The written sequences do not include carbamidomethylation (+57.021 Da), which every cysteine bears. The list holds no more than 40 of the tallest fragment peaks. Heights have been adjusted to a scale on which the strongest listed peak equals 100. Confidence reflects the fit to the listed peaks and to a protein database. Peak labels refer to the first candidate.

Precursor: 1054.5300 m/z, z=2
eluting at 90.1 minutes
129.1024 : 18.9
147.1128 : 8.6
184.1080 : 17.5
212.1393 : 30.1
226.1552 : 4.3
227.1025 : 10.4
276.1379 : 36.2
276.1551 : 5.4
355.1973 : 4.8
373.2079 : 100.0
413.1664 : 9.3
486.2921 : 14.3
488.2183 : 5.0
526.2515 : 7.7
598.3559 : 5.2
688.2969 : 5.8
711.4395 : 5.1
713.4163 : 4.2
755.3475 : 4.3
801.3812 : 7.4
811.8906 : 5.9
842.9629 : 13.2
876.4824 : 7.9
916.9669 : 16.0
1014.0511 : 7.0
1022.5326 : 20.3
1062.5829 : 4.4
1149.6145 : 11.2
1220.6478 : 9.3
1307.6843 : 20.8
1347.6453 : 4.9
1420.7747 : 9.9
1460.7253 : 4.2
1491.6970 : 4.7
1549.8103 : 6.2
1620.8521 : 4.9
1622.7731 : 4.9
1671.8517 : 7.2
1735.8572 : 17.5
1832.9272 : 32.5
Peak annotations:
m/z 147.1128: y(1)
m/z 276.1551: y(2)
m/z 373.2079: y(3)
m/z 486.2921: y(4)
m/z 713.4163: y(6)
m/z 876.4824: y(7)
m/z 1062.5829: y(9)
m/z 1149.6145: y(10)
m/z 1220.6478: y(11)
m/z 1307.6843: y(12)
m/z 1420.7747: y(13)
m/z 1549.8103: y(14)
m/z 1620.8521: y(15)
m/z 276.1379: b(2)
m/z 488.2183: b(4)
m/z 688.2969: b(6)
m/z 801.3812: b(7)
m/z 755.3475: b(14)²⁺
m/z 1622.7731: b(15)
m/z 811.8906: b(15)²⁺
m/z 1735.8572: b(16)
m/z 916.9669: b(17)²⁺
m/z 129.1024: y(1)-H2O
m/z 355.1973: y(3)-H2O
m/z 212.1393: b(2)-CH4SO
m/z 1671.8517: b(16)-CH4SO
m/z 1022.5326: precursor-CH4SO²⁺
m/z 226.1552: internal KP
m/z 227.1025: internal PE
m/z 413.1664: internal PDAE
m/z 526.2515: internal PDAEL
Best hit: M(ox)KPDAELSASSVYNLLPEK
P(correct): 99%
Molecular formula: C92H150N22O32S; Intensity explained: 82%; Backbone bonds with an ion: 15 of 18

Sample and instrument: Derived from Homo sapiens. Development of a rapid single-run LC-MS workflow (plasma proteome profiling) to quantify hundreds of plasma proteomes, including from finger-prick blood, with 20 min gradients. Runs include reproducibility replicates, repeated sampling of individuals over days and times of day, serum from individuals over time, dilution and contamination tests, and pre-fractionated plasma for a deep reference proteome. Recorded for this sample: extract: depleted plasma, basic reversed-phase peptide fraction; fraction: 1. The experiment used HCD for fragmentation.